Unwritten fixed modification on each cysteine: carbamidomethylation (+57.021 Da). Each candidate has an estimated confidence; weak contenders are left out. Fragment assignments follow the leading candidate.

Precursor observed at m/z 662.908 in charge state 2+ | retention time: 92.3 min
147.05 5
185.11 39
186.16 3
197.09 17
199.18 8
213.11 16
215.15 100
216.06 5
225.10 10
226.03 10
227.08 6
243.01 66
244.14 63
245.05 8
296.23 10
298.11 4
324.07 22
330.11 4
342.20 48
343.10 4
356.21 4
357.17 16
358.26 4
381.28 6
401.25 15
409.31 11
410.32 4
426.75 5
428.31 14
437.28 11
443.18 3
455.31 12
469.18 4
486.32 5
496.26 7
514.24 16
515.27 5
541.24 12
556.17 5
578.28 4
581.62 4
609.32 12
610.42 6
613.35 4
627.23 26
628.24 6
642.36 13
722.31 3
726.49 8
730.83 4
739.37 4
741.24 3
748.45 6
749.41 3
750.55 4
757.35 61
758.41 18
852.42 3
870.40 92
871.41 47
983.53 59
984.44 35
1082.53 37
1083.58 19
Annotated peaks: y1+ +K 147.05, y3+ +LP 357.17, y4+ +A 428.31, y5+ +I 541.24, y6+ +T 642.36, y7+ +D 757.35, y8+ +L 870.40, y9+ +I 983.53, y10+ +V 1082.53, b2+ +EI 243.01, b3+ +V 342.20, b4+ +I 455.31, y7-H2O+ 739.37, y8-H2O+ 852.42, b2-H2O+ 225.10, b3-H2O+ 324.07, b4-H2O+ 437.28, a2+ 215.15, y3+ M+1 358.26, y7+ M+1 758.41, y8+ M+1 871.41, y9+ M+1 984.44, y10+ M+1 1083.58
Interpretation: EIVILDTIALPK, confident
Explained intensity: 65%
Cleavages seen: 9 of 11
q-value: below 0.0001
Protein: Ribose-phosphate pyrophosphokinase (prs, D6GSL8)
Position in protein: 270-281
Residues whose order the peaks leave open: E1-I2, L10-P11

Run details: Sample source (organism): Filifactor alocis. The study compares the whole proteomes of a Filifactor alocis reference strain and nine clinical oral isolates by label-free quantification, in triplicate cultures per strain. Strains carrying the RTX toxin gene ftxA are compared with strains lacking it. Experimental condition: material: cells; medium: fastidious anaerobe agar; time: 3 days; extract: tryptic digest (PreOmics iST). The proteins were cleaved with trypsin. Fragmentation by HCD; spectra measured on Orbitrap Fusion. Fragment m/z values are accurate only to about 0.5.